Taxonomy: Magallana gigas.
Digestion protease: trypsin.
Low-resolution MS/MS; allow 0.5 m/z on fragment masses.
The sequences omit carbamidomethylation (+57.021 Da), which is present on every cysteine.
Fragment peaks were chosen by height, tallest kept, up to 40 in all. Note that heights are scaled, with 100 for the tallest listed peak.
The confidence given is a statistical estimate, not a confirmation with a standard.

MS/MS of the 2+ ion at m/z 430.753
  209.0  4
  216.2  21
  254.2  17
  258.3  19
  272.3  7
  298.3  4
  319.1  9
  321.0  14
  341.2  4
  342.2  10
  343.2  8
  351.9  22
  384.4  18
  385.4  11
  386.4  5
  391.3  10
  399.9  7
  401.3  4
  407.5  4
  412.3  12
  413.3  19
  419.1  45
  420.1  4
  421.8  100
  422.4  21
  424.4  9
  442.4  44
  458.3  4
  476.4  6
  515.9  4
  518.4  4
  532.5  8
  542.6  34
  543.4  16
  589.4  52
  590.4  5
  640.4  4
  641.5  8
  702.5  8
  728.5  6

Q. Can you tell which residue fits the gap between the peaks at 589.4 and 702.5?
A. A residue mass of 113.1, that of leucine or isoleucine (L/I), matches the observed gap of 113.1.

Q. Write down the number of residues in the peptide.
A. Length: 8 residues.

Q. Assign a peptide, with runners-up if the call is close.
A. {"GTLFGPLR": "99%"}

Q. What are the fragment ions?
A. 254.2 [b3-H2O], 272.3 [b3], 351.9 [y6 2+], 391.3 [a4], 401.3 [b4-H2O], 419.1 [b4], 420.1 [b4 isotope], 421.8 [parent-H2O 2+], 442.4 [y4], 458.3 [b5-H2O], 476.4 [b5], 589.4 [y5], 590.4 [y5 isotope], 702.5 [y6]

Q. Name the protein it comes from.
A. Stromal interaction molecule 1 (CGI_10022563, K1QEU3), residues 431 to 438; number of other genes with the same peptide: 2.

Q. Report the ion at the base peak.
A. mz=421.8; ion=parent-H2O 2+; description=the whole peptide after loss of water

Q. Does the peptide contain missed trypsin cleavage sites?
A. There are none.